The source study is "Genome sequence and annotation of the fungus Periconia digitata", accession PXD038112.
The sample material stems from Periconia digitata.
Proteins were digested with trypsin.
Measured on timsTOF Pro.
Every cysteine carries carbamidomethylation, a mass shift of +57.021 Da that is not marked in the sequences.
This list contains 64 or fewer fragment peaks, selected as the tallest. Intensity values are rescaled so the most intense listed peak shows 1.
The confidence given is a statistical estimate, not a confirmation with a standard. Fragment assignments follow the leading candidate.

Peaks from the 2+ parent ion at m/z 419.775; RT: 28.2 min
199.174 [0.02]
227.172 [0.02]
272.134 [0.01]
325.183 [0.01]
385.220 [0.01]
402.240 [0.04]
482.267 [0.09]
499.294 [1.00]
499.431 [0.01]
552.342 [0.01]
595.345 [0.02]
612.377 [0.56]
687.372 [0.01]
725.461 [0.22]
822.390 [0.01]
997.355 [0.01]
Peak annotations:
ion	m/z
y(3)	402.240
y(4)	499.294
y(5)	612.377
y(6)	725.461
b(2)	227.172
y(2)-NH3	272.134
y(3)-NH3	385.220
y(4)-NH3	482.267
y(5)-NH3	595.345
internal-PLN	325.183
Rank 1: ILLPLNR 0.65 / LLIPLNR 0.30
Observed mass: 837.535 Da